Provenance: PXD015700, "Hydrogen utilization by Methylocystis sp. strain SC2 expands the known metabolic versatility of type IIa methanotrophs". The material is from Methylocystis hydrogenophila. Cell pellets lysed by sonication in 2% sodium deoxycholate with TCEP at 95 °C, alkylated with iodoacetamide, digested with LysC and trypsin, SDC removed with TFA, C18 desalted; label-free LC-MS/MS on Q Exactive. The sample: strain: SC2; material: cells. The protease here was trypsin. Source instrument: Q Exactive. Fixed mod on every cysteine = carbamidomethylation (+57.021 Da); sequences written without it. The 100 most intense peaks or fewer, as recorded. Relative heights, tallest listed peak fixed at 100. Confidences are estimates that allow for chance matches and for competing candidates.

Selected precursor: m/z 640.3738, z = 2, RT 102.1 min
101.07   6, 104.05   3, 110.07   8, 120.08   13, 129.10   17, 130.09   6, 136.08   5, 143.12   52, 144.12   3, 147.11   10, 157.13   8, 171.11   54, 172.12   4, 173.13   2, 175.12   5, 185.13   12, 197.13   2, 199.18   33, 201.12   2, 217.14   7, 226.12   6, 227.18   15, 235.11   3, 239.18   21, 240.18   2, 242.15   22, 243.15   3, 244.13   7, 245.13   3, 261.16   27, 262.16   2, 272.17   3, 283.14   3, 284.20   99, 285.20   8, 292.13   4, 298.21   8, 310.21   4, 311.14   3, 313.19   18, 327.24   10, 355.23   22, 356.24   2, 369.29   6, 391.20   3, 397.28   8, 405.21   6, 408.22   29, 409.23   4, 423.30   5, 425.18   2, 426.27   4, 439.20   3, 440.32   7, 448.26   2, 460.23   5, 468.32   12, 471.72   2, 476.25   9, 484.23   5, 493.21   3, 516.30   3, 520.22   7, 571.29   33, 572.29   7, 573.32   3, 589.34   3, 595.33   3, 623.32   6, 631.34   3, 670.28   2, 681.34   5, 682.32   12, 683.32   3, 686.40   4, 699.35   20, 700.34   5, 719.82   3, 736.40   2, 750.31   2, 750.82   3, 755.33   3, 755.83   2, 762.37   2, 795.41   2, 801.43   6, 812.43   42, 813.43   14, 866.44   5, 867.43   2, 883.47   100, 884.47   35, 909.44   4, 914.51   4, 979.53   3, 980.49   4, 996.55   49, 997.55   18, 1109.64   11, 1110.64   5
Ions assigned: y_1 +K at 147.11 | y_2 +N at 261.16 | y_3 +F at 408.22 | y_4 +Y at 571.29 | y_5 +Q at 699.35 | y_6 +L at 812.43 | y_7 +A at 883.47 | y_8 +I at 996.55 | y_9 +L at 1109.64 | b_2 +GL at 171.11 | b_3 +L at 284.20 | b_4 +I at 397.28 | b_5 +A at 468.32 | y_1-H2O at 129.10 | y_1-NH3 at 130.09 | y_2-H2O at 243.15 | y_2-NH3 at 244.13 | y_3-NH3 at 391.20 | y_5-NH3 at 682.32 | y_6-NH3 at 795.41 | y_7-NH3 at 866.44 | y_8-NH3 at 979.53 | a_2 at 143.12 | a_4 at 369.29 | a_5 at 440.32 | int IA-CO at 157.13 | int IA at 185.13 | int LL-CO at 199.18 | int LL at 227.18 | int LQ at 242.15 | int YF-CO at 283.14 | int QY at 292.13 | int LIA at 298.21 | int YF at 311.14 | int ALQ at 313.19 | int LQY at 405.21 | int YFN at 425.18 | int IALQ at 426.27 | int QYF at 439.20 | int ALQY at 476.25 | imm. Q at 101.07 | imm. F at 120.08 | imm. Y at 136.08 | a_2 iso1 at 144.12 | b_2 iso1 at 172.12 | y_2 iso1 at 262.16 | b_3 iso1 at 285.20 | y_3 iso1 at 409.23 | y_4 iso1 at 572.29 | y_5-NH3 iso1 at 683.32 | y_5 iso1 at 700.34 | y_6 iso1 at 813.43 | y_7 iso1 at 884.47 | y_8 iso1 at 997.55 | y_9 iso1 at 1110.64
Leading candidate: GLLIALQYFNK [99%]
Modifications: none; Molecular formula: C62H98N14O15; Calculated monoisotopic mass: 1278.7336 Da; Error: -0.4 ppm; Explained intensity: 82%; Cleavages seen: 9 of 10; Neutral mass: 1278.733 Da; Stretches of unproven order: G1-L2